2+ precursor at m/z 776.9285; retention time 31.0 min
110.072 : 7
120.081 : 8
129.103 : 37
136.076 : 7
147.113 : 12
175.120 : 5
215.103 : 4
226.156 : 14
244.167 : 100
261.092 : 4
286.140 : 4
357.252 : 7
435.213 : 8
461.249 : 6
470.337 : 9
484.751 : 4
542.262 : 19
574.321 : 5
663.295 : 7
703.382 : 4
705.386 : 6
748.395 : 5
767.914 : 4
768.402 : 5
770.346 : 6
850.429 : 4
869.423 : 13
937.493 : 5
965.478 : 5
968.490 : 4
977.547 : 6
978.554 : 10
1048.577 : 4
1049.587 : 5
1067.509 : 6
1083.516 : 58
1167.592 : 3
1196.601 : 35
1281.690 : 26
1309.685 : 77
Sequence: YRGTEYVVDLLPK (prob. 99%)
Modified residues: none | Chemical formula: C72H113N17O21 | Precursor error: +8.2 ppm | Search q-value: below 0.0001 | Protein match: Nitrogen regulatory protein P-II (glnK1, Q6M153) | Location: 46-58 | Species: Methanococcus maripaludis | Precursor neutral mass: 1551.842 Da
What each peak is: 129.103: y1-H2O | 136.076: Y immonium | 147.113: y1 | 215.103: int VD | 226.156: y2-H2O | 244.167: y2 | 357.252: y3 | 435.213: b7^2 | 470.337: y4 | 484.751: b8^2 | 542.262: b9^2 | 767.914: parent-H2O^2 | 770.346: b6 | 869.423: b7 | 968.490: b8 | 1083.516: b9 | 1196.601: b10 | 1281.690: a11 | 1309.685: b11

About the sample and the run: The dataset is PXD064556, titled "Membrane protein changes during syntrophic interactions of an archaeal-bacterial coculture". Species listed for the study: Nitratidesulfovibrio vulgaris str. Hildenborough and Methanococcus maripaludis S2. Sample details: material: whole cells; medium: CCMA medium, anaerobic, 37 °C; time: stationary phase. The protein sample was treated with trypsin for digestion. MS2 spectra: HCD, acquired on Orbitrap Exploris 480.